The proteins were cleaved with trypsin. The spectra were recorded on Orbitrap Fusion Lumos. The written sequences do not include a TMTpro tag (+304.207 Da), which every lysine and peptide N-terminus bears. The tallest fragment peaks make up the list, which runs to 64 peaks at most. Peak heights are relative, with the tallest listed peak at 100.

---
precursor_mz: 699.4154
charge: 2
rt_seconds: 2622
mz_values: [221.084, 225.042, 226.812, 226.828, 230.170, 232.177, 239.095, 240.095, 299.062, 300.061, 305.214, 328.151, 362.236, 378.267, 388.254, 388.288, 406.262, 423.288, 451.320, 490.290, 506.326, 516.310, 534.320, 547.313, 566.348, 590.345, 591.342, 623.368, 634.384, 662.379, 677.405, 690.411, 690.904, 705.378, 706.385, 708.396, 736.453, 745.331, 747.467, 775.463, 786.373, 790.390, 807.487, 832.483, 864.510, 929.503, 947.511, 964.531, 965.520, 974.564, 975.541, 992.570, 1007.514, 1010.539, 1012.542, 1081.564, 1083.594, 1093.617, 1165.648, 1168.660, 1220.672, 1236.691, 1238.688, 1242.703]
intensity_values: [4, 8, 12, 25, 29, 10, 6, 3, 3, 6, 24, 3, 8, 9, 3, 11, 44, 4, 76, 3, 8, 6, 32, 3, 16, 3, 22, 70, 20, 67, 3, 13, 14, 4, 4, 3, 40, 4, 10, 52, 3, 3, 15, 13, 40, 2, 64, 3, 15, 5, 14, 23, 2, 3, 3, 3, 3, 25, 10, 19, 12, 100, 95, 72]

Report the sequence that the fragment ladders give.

A precursor at m/z 699.4154 with charge 2+ means a neutral mass of 1396.816 Da.

y series, C-terminal residue first, counted from water plus a proton (19.018):
y1 451.320: +432.302 = K(+304.21)
y2 566.348: +115.028 = D
y3 623.368: +57.020 = G
y4 736.453: +113.085 = L/I
y5 807.487: +71.034 = A
y6 864.510: +57.023 = G
y7 992.570: +128.060 = Q
Going from the last y ion to the whole peptide (MH+): 405.25 = T with the terminal +304.21

The b series is read from the N-terminus and starts from a proton (1.007):
b1 406.262: +405.255 = T with the terminal +304.21
b2 534.320: +128.058 = Q
b3 591.342: +57.022 = G
b4 662.379: +71.037 = A
b5 775.463: +113.084 = L/I
b6 832.483: +57.020 = G
b7 947.511: +115.028 = D
Subtracting water and the last b ion from MH+: 432.30 = K(+304.21)

The spectrum is assigned to TQGALGDK, calculated mass 1396.817 Da. The masses do not tell L from I, so that choice is not read from the ladders.

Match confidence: very high
Fragment ions:
- whole tag, 305.214
- a1, 378.267
- b1, 406.262
- y1, 451.320
- a2, 506.326
- b2-18, 516.310
- b2, 534.320
- y2, 566.348
- b3, 591.342
- y3, 623.368
- a4, 634.384
- b4, 662.379
- precursor-18^2, 690.411
- precursor-17^2, 690.904
- y4, 736.453
- a5, 747.467
- b5, 775.463
- y5, 807.487
- b6, 832.483
- y6, 864.510
- b7-18, 929.503
- b7, 947.511
- y7-18, 974.564
- y7-17, 975.541
- y7, 992.570